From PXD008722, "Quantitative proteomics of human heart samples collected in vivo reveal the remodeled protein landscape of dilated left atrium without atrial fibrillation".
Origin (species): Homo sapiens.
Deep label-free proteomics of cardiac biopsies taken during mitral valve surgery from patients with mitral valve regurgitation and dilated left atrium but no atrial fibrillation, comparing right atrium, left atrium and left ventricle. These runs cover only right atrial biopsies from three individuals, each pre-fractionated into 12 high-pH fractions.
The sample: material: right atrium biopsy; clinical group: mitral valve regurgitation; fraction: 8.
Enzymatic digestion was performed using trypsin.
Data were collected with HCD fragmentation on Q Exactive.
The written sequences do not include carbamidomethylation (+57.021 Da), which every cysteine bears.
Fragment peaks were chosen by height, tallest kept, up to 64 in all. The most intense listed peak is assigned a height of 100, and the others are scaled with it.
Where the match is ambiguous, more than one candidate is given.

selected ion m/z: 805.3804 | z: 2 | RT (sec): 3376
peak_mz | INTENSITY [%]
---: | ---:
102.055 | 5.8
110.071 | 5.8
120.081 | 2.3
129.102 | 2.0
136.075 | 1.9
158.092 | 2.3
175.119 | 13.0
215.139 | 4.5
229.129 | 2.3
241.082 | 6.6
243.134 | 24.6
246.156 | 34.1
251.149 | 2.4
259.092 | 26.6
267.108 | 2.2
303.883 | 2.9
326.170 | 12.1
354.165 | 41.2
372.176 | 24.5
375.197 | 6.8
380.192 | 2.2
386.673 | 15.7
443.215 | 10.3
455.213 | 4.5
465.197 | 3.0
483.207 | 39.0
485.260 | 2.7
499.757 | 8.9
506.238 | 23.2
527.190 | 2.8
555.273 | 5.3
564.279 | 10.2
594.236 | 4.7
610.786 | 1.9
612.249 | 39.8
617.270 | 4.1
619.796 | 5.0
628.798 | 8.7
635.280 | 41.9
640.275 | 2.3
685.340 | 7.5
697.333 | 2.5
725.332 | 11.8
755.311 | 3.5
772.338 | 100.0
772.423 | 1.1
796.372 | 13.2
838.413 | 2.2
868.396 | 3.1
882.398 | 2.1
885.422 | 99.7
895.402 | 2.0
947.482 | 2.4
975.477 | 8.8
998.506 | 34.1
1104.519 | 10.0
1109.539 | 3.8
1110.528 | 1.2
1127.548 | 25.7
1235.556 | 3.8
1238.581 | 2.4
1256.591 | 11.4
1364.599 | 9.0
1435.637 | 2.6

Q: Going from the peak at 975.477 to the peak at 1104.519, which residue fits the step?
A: Observed difference: 129.042. Matching residue: glutamate (E). Residue mass: 129.043.

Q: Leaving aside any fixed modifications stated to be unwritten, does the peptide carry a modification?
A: Yes, report cyclisation to pyroglutamate on the N-terminus.

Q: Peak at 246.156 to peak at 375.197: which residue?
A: Observed difference: 129.041. Matching residue: glutamate (E). Residue mass: 129.043.

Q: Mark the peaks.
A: y1 +R at 175.119; y2 +A at 246.156; y3 +E at 375.197; y4 +M at 506.238; y5 +E at 635.280; y6 +H at 772.338; y6++ at 386.673; y7 +L at 885.422; y7++ at 443.215; y8 +I at 998.506; y8++ at 499.757; y9 +E at 1127.548; y9++ at 564.279; y10 +E at 1256.591; y10++ at 628.798; y11++ +L at 685.340; b2 +[Gln->pyro-Glu]-QE at 241.082; b3 +L at 354.165; b4 +E at 483.207; b5 +E at 612.249; b6 +I at 725.332; b7 +L at 838.413; b8 +H at 975.477; b9 +E at 1104.519; b10 +M at 1235.556; b11 +E at 1364.599; b12 +A at 1435.637; y1-NH3 at 158.092; y2-NH3 at 229.129; y5-H2O at 617.270; y6-NH3 at 755.311; y7-NH3 at 868.396; y9-H2O at 1109.539; y9-NH3 at 1110.528; y9-H2O++ at 555.273; y10-H2O at 1238.581; y10-H2O++ at 619.796; b4-H2O at 465.197; b5-H2O at 594.236; a3 at 326.170; a4 at 455.213; a6 at 697.333; a8 at 947.482; parent-H2O++ at 796.372; EL-CO internal at 215.139; EL internal at 243.134; LH internal at 251.149; EE internal at 259.092; HE internal at 267.108; ELE internal at 372.176; LHE internal at 380.192; LEEI internal at 485.260; HEME internal at 527.190; immonium E at 102.055; immonium H at 110.071

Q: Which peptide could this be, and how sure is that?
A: [Gln->pyro-Glu]-QELEEILHEMEAR
Probability correct: 99%

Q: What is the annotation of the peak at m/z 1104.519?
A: The annotation at m/z 1104.519 is b9, which stands for the first 9 residues (QELEEILHE), charge 1+.

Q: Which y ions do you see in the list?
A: y1, y2, y3, y4, y5, y6, y7, y8, y9, y10 and y11.

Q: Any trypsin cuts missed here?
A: There are none.

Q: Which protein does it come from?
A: Myosin-11 (MYH11, P35749), residues 918 to 930.